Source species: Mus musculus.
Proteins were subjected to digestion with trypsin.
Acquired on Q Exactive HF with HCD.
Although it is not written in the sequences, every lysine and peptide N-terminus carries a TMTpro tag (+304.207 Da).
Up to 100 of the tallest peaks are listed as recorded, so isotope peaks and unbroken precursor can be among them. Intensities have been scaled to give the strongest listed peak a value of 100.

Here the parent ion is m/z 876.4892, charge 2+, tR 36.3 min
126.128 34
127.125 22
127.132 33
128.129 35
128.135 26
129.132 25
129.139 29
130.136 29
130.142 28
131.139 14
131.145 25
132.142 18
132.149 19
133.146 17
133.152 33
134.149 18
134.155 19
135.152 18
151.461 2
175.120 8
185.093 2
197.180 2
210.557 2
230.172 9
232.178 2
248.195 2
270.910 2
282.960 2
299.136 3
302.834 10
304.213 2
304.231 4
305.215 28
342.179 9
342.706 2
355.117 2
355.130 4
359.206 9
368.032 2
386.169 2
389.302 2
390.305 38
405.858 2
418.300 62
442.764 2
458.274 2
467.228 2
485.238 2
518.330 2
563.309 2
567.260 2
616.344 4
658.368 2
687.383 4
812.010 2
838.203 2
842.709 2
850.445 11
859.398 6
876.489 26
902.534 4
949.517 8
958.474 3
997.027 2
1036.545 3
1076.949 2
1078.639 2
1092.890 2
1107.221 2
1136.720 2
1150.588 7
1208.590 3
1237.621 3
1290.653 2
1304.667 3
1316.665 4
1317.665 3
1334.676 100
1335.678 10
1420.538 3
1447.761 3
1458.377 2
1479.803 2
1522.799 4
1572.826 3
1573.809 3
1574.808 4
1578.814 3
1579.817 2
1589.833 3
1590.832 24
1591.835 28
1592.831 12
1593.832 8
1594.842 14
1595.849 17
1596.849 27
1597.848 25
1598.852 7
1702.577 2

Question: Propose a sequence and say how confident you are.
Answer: LPSNSVYAGTVPSR (0.99)

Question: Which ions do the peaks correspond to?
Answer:
y1+: 175.120
y3+: 359.206
y4+: 458.274
y6+: 616.344
y7+: 687.383
y8+: 850.445
y9+: 949.517
y10+: 1036.545
y11+: 1150.588
y12+: 1237.621
y13+: 1334.676
b1+: 418.300
b6+: 902.534
y3-NH3+: 342.179
y13-H2O+: 1316.665
a1+: 390.305
parent++: 876.489
PS internal: 185.093
PSN internal: 299.136
PSNS internal: 386.169
PSNSV internal: 485.238
intact tag: 305.215
tag reporter: 126.128
tag reporter: 127.125
tag reporter: 127.132
tag reporter: 128.129
tag reporter: 128.135
tag reporter: 129.132
tag reporter: 129.139
tag reporter: 130.136
tag reporter: 130.142
tag reporter: 131.139
tag reporter: 131.145
tag reporter: 132.142
tag reporter: 132.149
tag reporter: 133.146
tag reporter: 133.152
tag reporter: 134.149
tag reporter: 134.155
tag reporter: 135.152
y13-H2O+ 13C: 1317.665
y13+ 13C: 1335.678

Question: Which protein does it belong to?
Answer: Mitochondrial antiviral-signaling protein (Mavs, Q8VCF0), residues 326 to 339.

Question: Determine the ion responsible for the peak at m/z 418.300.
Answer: m/z 418.300: b1+, the first residue (L), charge 1+.

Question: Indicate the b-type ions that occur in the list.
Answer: b1 and b6.